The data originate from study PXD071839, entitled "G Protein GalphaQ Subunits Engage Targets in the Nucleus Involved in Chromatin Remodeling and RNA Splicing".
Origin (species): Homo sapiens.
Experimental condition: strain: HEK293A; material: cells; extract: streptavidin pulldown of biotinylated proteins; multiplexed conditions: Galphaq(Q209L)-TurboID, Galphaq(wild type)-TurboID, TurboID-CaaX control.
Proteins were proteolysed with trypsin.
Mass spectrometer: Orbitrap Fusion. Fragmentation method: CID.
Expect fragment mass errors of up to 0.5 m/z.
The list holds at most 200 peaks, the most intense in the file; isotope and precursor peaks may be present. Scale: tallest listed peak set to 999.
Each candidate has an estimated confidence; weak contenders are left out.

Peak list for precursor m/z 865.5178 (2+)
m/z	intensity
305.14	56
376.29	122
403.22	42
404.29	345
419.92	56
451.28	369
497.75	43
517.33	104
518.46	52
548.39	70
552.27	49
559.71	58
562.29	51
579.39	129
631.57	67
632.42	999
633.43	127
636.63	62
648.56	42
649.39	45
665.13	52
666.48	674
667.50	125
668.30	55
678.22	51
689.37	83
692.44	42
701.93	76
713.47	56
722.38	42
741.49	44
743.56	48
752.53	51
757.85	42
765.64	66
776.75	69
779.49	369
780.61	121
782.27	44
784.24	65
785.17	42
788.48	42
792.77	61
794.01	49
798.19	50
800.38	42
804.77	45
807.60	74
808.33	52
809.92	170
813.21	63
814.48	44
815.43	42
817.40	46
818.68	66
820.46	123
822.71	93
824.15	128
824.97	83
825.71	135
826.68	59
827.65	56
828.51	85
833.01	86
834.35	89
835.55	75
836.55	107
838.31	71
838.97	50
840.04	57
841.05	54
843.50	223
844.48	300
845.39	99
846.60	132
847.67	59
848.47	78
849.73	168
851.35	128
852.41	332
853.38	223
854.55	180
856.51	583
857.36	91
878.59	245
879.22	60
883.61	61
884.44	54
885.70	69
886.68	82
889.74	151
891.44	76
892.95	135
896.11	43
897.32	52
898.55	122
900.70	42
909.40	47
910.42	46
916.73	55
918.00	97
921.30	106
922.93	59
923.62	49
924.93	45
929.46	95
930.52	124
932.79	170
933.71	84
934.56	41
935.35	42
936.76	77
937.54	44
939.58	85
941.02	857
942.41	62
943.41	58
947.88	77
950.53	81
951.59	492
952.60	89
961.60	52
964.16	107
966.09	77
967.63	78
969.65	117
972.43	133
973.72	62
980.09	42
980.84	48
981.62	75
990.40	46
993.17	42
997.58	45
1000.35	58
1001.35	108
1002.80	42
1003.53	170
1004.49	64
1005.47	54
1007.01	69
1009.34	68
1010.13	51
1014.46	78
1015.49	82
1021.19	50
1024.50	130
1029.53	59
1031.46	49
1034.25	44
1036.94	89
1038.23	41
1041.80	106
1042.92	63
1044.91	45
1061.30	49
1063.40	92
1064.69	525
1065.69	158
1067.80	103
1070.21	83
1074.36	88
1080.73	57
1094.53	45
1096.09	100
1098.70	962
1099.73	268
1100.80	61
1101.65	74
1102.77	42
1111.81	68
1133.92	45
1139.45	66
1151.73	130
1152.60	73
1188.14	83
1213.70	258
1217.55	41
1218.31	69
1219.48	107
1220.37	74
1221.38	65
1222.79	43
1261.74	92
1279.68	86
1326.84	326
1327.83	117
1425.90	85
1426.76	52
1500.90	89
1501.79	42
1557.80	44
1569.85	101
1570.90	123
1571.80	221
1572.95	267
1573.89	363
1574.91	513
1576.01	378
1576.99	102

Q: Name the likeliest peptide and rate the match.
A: [+304.2071]-VLDGYVISQK[+304.2071]
ID confidence: confident, 99%

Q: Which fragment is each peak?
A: 451.28 [y1], 579.39 [y2], 666.48 [y3], 779.49 [y4], 878.59 [y5], 1098.70 [y7], 1213.70 [y8], 1326.84 [y9], 404.29 [b1], 517.33 [b2], 632.42 [b3], 689.37 [b4], 852.41 [b5], 951.59 [b6], 1064.69 [b7], 1151.73 [b8], 1279.68 [b9], 649.39 [y3-NH3], 1080.73 [y7-H2O], 1261.74 [b9-H2O], 376.29 [a1], 856.51 [precursor-H2O++], 633.43 [b3 iso1], 667.50 [y3 iso1], 780.61 [y4 iso1], 853.38 [b5 iso1], 952.60 [b6 iso1], 1065.69 [b7 iso1], 1099.73 [y7 iso1], 1152.60 [b8 iso1], 1327.83 [y9 iso1]

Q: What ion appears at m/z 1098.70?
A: mz=1098.70; ion=y7; description=the last 7 residues (GYVISQK), charge 1+

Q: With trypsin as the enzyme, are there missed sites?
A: Missed sites: 0.

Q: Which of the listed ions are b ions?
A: b1, b2, b3, b4, b5, b6, b7, b8 and b9.

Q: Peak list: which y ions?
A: y1, y2, y3, y4, y5, y7, y8 and y9.